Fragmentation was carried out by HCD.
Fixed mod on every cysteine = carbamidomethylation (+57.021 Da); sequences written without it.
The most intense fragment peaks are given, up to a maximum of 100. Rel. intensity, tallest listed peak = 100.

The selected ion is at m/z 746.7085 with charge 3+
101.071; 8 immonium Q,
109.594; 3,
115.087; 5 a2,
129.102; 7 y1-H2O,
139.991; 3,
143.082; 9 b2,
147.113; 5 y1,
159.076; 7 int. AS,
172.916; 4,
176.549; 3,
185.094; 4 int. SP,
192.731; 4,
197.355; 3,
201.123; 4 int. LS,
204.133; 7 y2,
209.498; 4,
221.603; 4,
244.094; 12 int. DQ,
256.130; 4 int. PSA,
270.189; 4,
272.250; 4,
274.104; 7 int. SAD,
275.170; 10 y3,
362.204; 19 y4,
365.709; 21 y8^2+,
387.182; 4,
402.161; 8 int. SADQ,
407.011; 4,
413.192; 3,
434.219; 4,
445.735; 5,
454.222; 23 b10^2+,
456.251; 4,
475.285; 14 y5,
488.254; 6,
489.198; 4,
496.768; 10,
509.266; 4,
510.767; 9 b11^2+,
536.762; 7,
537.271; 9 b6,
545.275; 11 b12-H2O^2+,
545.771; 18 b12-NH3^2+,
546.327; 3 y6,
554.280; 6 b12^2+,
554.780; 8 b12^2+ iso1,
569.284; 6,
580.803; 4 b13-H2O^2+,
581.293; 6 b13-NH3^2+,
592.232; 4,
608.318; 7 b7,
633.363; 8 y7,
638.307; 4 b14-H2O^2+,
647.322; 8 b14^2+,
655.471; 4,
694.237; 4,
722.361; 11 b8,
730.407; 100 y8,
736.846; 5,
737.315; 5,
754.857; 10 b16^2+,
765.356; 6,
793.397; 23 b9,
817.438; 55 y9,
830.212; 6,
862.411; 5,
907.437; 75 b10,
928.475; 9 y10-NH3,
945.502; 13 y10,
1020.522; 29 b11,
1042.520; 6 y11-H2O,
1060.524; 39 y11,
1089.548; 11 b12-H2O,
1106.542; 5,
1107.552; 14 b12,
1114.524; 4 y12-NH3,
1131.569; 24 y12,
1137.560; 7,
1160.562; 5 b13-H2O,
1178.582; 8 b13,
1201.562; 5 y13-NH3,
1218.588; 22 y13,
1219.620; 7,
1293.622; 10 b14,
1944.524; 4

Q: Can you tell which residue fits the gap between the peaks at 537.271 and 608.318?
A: The spacing comes out at 71.047. That corresponds to alanine (A), residue mass 71.037.

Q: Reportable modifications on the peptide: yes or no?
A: No.

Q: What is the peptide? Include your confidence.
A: AASGLHANANLSADQSPSALSAGK
Estimated confidence: 0.99